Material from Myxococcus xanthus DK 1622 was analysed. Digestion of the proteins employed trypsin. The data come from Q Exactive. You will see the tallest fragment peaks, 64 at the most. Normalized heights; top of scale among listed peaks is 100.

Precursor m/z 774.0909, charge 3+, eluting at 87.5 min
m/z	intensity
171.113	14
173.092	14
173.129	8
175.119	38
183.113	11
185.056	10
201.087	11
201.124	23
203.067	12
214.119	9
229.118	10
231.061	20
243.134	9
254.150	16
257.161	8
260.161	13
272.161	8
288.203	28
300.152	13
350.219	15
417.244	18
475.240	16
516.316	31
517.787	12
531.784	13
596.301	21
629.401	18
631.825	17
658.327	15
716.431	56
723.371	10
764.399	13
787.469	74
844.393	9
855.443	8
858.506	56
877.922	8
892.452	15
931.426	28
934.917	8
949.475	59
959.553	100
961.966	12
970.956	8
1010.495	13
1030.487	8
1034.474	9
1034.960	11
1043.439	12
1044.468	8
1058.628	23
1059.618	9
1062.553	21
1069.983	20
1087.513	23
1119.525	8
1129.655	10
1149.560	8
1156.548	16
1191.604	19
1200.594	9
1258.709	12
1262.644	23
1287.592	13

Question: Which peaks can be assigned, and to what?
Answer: 171.113 (int GI); 173.092 (int TA); 173.129 (int VT-CO); 175.119 (y1+); 183.113 (int VT-H2O); 201.087 (int EA); 201.124 (int VT); 229.118 (int ID); 243.134 (int IE); 254.150 (int AVT-H2O); 272.161 (int AVT); 288.203 (y2+); 350.219 (b3+); 417.244 (y3+); 475.240 (b9++); 516.316 (y4+); 531.784 (b10++); 596.301 (b11++); 629.401 (y5+); 631.825 (b12++); 716.431 (y6+); 723.371 (b14-NH3++); 764.399 (b7+); 787.469 (y7+); 858.506 (y8+); 892.452 (b8+); 949.475 (b9+); 959.553 (y9+); 1058.628 (y10+); 1062.553 (b10+); 1129.655 (y11+); 1191.604 (b11+); 1258.709 (y12+); 1262.644 (b12+)

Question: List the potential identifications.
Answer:
1) IVHIDGEQGIEAVTAASLVEIR (prob. 99%)

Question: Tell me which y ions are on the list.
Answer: y1, y2, y3, y4, y5, y6, y7, y8, y9, y10, y11 and y12.

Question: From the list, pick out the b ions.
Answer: b3, b7, b8, b9, b10, b11 and b12.

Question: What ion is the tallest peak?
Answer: m/z 959.553 = y9+; the last 9 residues (TAASLVEIR), charge 1+.

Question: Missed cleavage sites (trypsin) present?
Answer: No missed sites.